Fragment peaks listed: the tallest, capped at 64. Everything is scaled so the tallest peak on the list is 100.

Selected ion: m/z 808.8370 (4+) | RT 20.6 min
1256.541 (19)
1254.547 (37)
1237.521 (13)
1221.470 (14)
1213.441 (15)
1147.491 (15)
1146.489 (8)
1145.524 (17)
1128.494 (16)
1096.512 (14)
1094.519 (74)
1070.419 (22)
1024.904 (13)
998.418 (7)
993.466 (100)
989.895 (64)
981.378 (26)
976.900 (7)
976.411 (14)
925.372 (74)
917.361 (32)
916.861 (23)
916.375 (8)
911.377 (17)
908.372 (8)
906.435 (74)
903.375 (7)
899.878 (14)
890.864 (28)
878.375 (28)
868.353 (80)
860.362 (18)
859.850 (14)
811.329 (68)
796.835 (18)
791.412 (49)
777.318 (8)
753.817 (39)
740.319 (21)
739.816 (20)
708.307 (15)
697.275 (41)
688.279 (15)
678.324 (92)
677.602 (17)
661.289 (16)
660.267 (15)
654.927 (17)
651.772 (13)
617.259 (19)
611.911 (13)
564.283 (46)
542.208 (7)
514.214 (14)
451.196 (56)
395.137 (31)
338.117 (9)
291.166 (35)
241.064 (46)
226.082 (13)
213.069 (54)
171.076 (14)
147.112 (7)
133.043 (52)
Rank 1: C[Pyro-carbamidomethyl]PPGFTQHHTSC[Carbamidomethyl]IDNNEC[Carbamidomethyl]TSDINLC[Carbamidomethyl]GSK
Reliability: 0.75
Other candidates: something unlisted (0.25)
Peak labels:
mz,ion
133.04,imm C(cam)
147.11,y1
213.07,a2
241.06,b2
291.17,y3
338.12,b3
395.14,b4
451.20,y4
514.21,b9-H2O++
542.21,b5
564.28,y5
617.26,b11++
660.27,b17+++
661.29,y6-NH3
678.32,y6
697.28,b12++
740.32,y13-H2O++
753.82,b13++
791.41,y7
811.33,b14++
868.35,b15++
906.44,y8
908.37,b8
916.38,b16-H2O++
916.86,b16-NH3++
917.36,b16-NH3++ M+1
925.37,b16++
989.90,b17++
993.47,y9
1094.52,y10
1146.49,b10
1221.47,b21++
1237.52,y11-NH3
1254.55,y11

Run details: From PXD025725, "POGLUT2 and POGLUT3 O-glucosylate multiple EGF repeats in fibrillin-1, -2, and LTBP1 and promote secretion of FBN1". The material is from Homo sapiens. Recorded for this sample: strain: HEK293T; material: recombinant protein purified from conditioned medium; genotype: POGLUT2 and POGLUT3 double knockout; protein: FBN1 C-terminal fragment. Digest: trypsin. Spectra were recorded on Q Exactive using HCD fragmentation.